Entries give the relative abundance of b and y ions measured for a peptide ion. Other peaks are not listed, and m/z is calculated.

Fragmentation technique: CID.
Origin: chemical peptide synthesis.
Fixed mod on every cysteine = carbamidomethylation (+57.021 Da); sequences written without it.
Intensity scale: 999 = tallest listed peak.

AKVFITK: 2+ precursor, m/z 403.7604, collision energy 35
mass_to_charge = 147.113, height = 40, annotation = y1 / mass_to_charge = 200.139, height = 220, annotation = b2 / mass_to_charge = 248.160, height = 60, annotation = y2 / mass_to_charge = 299.208, height = 80, annotation = b3 / mass_to_charge = 304.194, height = 10, annotation = y5++ /
mass_to_charge = 361.245, height = 50, annotation = y3 / mass_to_charge = 368.242, height = 180, annotation = y6++ / mass_to_charge = 446.276, height = 20, annotation = b4 / mass_to_charge = 508.313, height = 260, annotation = y4 / mass_to_charge = 559.360, height = 40, annotation = b5 /
mass_to_charge = 607.381, height = 999, annotation = y5 / mass_to_charge = 660.408, height = 60, annotation = b6

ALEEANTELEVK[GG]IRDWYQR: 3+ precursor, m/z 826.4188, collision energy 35
mass_to_charge = 314.171, height = 50, annotation = b3 / mass_to_charge = 326.664, height = 20, annotation = y4++ / mass_to_charge = 384.177, height = 30, annotation = y5++ / mass_to_charge = 443.214, height = 50, annotation = b4 / mass_to_charge = 462.228, height = 40, annotation = y6++ /
mass_to_charge = 466.241, height = 20, annotation = y3 / mass_to_charge = 514.251, height = 70, annotation = b5 / mass_to_charge = 518.770, height = 70, annotation = y7++ / mass_to_charge = 628.294, height = 50, annotation = b6 / mass_to_charge = 639.839, height = 160, annotation = y8++ /
mass_to_charge = 652.320, height = 70, annotation = y4 / mass_to_charge = 689.373, height = 170, annotation = y9++ / mass_to_charge = 721.362, height = 40, annotation = b12++ / mass_to_charge = 729.341, height = 40, annotation = b7 / mass_to_charge = 753.894, height = 400, annotation = y10++ /
mass_to_charge = 767.347, height = 50, annotation = y5 / mass_to_charge = 777.904, height = 50, annotation = b13++ / mass_to_charge = 810.436, height = 270, annotation = y11++ / mass_to_charge = 855.955, height = 30, annotation = b14++ / mass_to_charge = 858.384, height = 40, annotation = b8 /
mass_to_charge = 874.958, height = 340, annotation = y12++ / mass_to_charge = 913.468, height = 40, annotation = b15++ / mass_to_charge = 923.448, height = 20, annotation = y6 / mass_to_charge = 925.481, height = 420, annotation = y13++ / mass_to_charge = 971.468, height = 30, annotation = b9 /
mass_to_charge = 982.503, height = 390, annotation = y14++ / mass_to_charge = 1006.508, height = 40, annotation = b16++ / mass_to_charge = 1018.021, height = 430, annotation = y15++ / mass_to_charge = 1036.532, height = 30, annotation = y7 / mass_to_charge = 1082.543, height = 440, annotation = y16++ /
mass_to_charge = 1088.039, height = 30, annotation = b17++ / mass_to_charge = 1100.511, height = 20, annotation = b10 / mass_to_charge = 1147.064, height = 999, annotation = y17++ / mass_to_charge = 1152.069, height = 30, annotation = b18++ / mass_to_charge = 1199.579, height = 10, annotation = b11 /
mass_to_charge = 1506.781, height = 10, annotation = y10

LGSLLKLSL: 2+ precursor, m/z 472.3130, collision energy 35
mass_to_charge = 171.113, height = 180, annotation = b2 / mass_to_charge = 219.134, height = 280, annotation = y2 / mass_to_charge = 258.145, height = 190, annotation = b3 / mass_to_charge = 332.218, height = 90, annotation = y3 / mass_to_charge = 343.744, height = 180, annotation = y6++ /
mass_to_charge = 371.229, height = 220, annotation = b4 / mass_to_charge = 387.260, height = 180, annotation = y7++ / mass_to_charge = 406.766, height = 210, annotation = b8++ / mass_to_charge = 415.771, height = 60, annotation = y8++ / mass_to_charge = 460.313, height = 549, annotation = y4 /
mass_to_charge = 484.313, height = 180, annotation = b5 / mass_to_charge = 573.397, height = 999, annotation = y5 / mass_to_charge = 612.408, height = 140, annotation = b6 / mass_to_charge = 686.481, height = 220, annotation = y6 / mass_to_charge = 725.492, height = 350, annotation = b7 /
mass_to_charge = 773.513, height = 519, annotation = y7 / mass_to_charge = 812.524, height = 509, annotation = b8 / mass_to_charge = 830.535, height = 250, annotation = y8

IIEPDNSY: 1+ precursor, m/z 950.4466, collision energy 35
mass_to_charge = 383.156, height = 10, annotation = y3 / mass_to_charge = 568.298, height = 20, annotation = b5 / mass_to_charge = 595.236, height = 999, annotation = y5 / mass_to_charge = 682.341, height = 60, annotation = b6 / mass_to_charge = 724.278, height = 180, annotation = y6 /
mass_to_charge = 769.373, height = 160, annotation = b7

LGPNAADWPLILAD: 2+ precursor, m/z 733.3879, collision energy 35
mass_to_charge = 318.166, height = 231, annotation = y3 / mass_to_charge = 431.250, height = 51, annotation = y4 / mass_to_charge = 524.283, height = 26, annotation = b6 / mass_to_charge = 639.310, height = 154, annotation = b7 / mass_to_charge = 641.387, height = 564, annotation = y6 /
mass_to_charge = 825.389, height = 538, annotation = b8 / mass_to_charge = 827.466, height = 179, annotation = y7 / mass_to_charge = 942.493, height = 51, annotation = y8 / mass_to_charge = 1013.530, height = 26, annotation = y9 / mass_to_charge = 1035.526, height = 205, annotation = b10 /
mass_to_charge = 1148.610, height = 999, annotation = b11 / mass_to_charge = 1261.694, height = 282, annotation = b12

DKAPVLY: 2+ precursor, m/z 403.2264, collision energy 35
mass_to_charge = 182.081, height = 539, annotation = y1 / mass_to_charge = 244.129, height = 80, annotation = b2 / mass_to_charge = 295.165, height = 150, annotation = y2 / mass_to_charge = 312.689, height = 50, annotation = b6++ / mass_to_charge = 315.166, height = 20, annotation = b3 /
mass_to_charge = 394.234, height = 140, annotation = y3 / mass_to_charge = 491.286, height = 40, annotation = y4 / mass_to_charge = 511.287, height = 190, annotation = b5 / mass_to_charge = 562.324, height = 210, annotation = y5 / mass_to_charge = 624.372, height = 999, annotation = b6

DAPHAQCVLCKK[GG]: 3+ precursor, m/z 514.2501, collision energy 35
mass_to_charge = 187.071, height = 50, annotation = b2 / mass_to_charge = 246.614, height = 10, annotation = b5++ / mass_to_charge = 261.156, height = 50, annotation = y1 / mass_to_charge = 275.144, height = 40, annotation = y3++ / mass_to_charge = 310.643, height = 20, annotation = b6++ /
mass_to_charge = 331.686, height = 210, annotation = y4++ / mass_to_charge = 381.221, height = 130, annotation = y5++ / mass_to_charge = 389.251, height = 70, annotation = y2 / mass_to_charge = 390.658, height = 280, annotation = b7++ / mass_to_charge = 421.183, height = 10, annotation = b4 /
mass_to_charge = 440.193, height = 799, annotation = b8++ / mass_to_charge = 461.236, height = 80, annotation = y6++ / mass_to_charge = 492.220, height = 60, annotation = b5 / mass_to_charge = 496.735, height = 430, annotation = b9++ / mass_to_charge = 549.281, height = 769, annotation = y3 /
mass_to_charge = 560.784, height = 20, annotation = y8++ / mass_to_charge = 576.750, height = 30, annotation = b10++ / mass_to_charge = 620.279, height = 90, annotation = b6 / mass_to_charge = 629.313, height = 40, annotation = y9++ / mass_to_charge = 640.797, height = 20, annotation = b11++ /
mass_to_charge = 662.365, height = 999, annotation = y4 / mass_to_charge = 677.840, height = 509, annotation = y10++ / mass_to_charge = 761.434, height = 90, annotation = y5 / mass_to_charge = 780.309, height = 180, annotation = b7 / mass_to_charge = 879.378, height = 200, annotation = b8 /
mass_to_charge = 921.464, height = 10, annotation = y6 / mass_to_charge = 992.462, height = 20, annotation = b9